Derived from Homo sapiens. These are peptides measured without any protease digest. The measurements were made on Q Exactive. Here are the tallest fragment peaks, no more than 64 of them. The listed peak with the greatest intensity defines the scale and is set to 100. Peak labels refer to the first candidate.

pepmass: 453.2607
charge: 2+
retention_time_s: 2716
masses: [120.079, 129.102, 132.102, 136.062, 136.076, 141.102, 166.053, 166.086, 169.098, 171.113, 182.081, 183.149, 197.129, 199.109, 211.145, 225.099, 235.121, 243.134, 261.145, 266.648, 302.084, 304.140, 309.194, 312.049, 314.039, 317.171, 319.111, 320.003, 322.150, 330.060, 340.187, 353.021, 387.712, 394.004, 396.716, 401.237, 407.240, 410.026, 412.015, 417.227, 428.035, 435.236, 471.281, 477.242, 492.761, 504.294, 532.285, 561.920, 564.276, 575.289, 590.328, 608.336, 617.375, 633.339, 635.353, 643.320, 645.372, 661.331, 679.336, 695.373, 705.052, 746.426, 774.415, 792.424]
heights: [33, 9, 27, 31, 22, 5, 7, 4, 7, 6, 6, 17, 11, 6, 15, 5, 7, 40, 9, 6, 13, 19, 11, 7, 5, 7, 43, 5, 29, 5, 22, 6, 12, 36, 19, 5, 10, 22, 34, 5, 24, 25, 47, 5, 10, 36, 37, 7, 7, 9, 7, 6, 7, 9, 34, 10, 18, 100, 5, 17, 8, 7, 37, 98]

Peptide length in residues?
8 amino acid residues.

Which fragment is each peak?
132.102 y1 +L | 261.145 y2 +E | 471.281 y4 +PL | 608.336 y5 +H | 695.373 y6 +S | 792.424 y7 +P | 396.716 y7(2+) | 211.145 b2 +LP | 435.236 b4 +SH | 532.285 b5 +P | 266.648 b5(2+) | 645.372 b6 +L | 774.415 b7 +E | 387.712 b7(2+) | 243.134 y2-18 | 590.328 y5-18 | 417.227 b4-18 | 183.149 a2 | 407.240 a4 | 504.294 a5 | 617.375 a6 | 304.140 int PSH-18 | 322.150 int PSH | 340.187 int PLE | 477.242 int HPLE | 661.331 int PSHPLE

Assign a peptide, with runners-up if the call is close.
LPSHPLEL
Chance of being right: 99%

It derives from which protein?
Proteasome maturation protein (POMP, Q9Y244), residues 43 to 50.